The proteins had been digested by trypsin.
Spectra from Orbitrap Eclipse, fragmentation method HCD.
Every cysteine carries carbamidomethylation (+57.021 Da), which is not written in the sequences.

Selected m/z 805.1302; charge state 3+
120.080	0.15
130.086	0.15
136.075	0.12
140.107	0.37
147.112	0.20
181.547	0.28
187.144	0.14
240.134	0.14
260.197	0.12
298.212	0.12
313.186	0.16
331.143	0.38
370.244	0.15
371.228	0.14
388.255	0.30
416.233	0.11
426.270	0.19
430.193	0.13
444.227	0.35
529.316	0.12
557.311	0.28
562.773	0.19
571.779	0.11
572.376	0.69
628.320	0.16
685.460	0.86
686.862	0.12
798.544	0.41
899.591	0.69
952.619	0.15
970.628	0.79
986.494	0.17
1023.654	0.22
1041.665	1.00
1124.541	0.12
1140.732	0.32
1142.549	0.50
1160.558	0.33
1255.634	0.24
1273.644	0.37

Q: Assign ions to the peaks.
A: y1 +K at 147.11; y2 +L at 260.20; y3 +Q at 388.26; y4 +K[Propionyl] at 572.38; y5 +L at 685.46; y6 +L at 798.54; y7 +T at 899.59; y8 +A at 970.63; y9 +A at 1041.67; y10 +V at 1140.73; b3 +IGC at 331.14; b4 +L at 444.23; b5 +L at 557.31; b10 at 986.49; b12 +SS at 1160.56; b13 +L at 1273.64; y1-17 at 130.09; y3-18 at 370.24; y3-17 at 371.23; y8-18 at 952.62; y9-18 at 1023.65; b12-18 at 1142.55; b13-18 at 1255.63; a4 at 416.23; a5 at 529.32; internal-LK[Propionyl] at 298.21; internal-K[Propionyl]Q at 313.19; internal-LK[Propionyl]Q at 426.27

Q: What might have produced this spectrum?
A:
* IGCLLSGGLDSSLVAATLLK[Propionyl]QLK - 90%

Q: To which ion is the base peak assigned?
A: m/z 1041.665 is y9: the last 9 residues (AATLLKQLK), charge 1+.

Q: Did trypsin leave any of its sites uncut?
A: Count: 0.

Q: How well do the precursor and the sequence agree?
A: Calculation gives m/z 805.1293, hence an error of +1.1 ppm.